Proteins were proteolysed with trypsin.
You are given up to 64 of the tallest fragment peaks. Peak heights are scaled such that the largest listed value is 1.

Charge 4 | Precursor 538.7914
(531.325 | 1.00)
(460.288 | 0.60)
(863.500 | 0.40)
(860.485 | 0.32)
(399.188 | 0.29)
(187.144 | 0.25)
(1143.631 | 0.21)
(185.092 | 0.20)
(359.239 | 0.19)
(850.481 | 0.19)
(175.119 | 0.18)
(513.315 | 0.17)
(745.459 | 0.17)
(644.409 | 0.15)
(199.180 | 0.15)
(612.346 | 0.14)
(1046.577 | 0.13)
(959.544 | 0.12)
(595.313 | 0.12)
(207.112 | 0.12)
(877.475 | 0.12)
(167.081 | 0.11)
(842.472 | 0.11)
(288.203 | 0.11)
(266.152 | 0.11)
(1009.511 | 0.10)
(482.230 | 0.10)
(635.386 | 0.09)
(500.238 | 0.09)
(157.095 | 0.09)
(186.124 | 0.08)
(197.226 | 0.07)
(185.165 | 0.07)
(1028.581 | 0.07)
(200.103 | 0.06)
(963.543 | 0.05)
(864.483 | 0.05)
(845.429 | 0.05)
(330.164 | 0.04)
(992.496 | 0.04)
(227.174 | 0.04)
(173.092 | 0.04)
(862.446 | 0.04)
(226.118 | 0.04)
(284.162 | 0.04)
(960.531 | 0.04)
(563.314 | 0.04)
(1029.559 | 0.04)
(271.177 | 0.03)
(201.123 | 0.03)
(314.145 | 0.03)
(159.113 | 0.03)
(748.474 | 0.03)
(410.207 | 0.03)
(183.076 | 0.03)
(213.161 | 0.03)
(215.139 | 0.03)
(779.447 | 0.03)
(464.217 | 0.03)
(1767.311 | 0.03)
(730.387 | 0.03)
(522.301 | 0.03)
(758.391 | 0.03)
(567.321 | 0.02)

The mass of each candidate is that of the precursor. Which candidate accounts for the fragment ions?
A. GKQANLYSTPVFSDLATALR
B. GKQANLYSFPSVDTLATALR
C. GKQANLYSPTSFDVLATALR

The answer is B.

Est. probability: 0.99
Matched peaks: 157.095: internal-PS-CO, 167.081: internal-PS-H2O, 173.092: internal-AT, 175.119: y1, 185.092: internal-PS, 186.124: b2, 200.103: internal-QA, 266.152: internal-PSV-H2O, 271.177: y2-NH3, 284.162: internal-PSV, 288.203: y2, 314.145: internal-QAN, 359.239: y3, 399.188: internal-PSVD, 460.288: y4, 500.238: internal-PSVDT, 513.315: y5-H2O, 531.325: y5, 563.314: y11-H2O²⁺, 612.346: b6, 644.409: y6, 745.459: y7, 758.391: b7-NH3, 842.472: y8-H2O, 860.485: y8, 862.446: b8, 959.544: y9, 1009.511: b9, 1028.581: y10-H2O, 1029.559: y10-NH3, 1046.577: y10, 1143.631: y11
Probably mixed in: TIDILALYR [z=2] - 215.139: b2, 330.164: b3, 522.301: y4, 635.386: y5, 748.474: y6, 863.500: y7